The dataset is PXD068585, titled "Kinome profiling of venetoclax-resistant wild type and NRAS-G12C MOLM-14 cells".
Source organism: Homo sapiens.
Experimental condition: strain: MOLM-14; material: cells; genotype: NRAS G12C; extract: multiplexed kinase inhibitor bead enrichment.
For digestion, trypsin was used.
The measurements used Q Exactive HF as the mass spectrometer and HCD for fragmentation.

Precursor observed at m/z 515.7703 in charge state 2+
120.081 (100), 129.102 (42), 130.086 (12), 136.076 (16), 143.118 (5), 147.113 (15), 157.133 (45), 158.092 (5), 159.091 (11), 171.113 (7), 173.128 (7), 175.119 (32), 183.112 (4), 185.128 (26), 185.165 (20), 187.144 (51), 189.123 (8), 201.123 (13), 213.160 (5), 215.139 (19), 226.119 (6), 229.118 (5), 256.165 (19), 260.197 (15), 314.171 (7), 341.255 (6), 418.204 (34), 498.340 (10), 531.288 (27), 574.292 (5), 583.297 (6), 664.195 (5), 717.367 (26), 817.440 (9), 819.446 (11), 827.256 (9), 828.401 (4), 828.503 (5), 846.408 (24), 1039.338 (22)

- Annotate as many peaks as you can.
  a2 = 157.13, y1-NH3 = 158.09, imm W = 159.09, y1 = 175.12, b2 = 185.13, b3 = 314.17, y4 = 418.20, y5 = 531.29, y6 = 717.37, y7-H2O = 828.40, y7 = 846.41

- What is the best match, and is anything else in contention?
  ALEWLGADR (99%)

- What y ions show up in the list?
  y1, y4, y5, y6 and y7.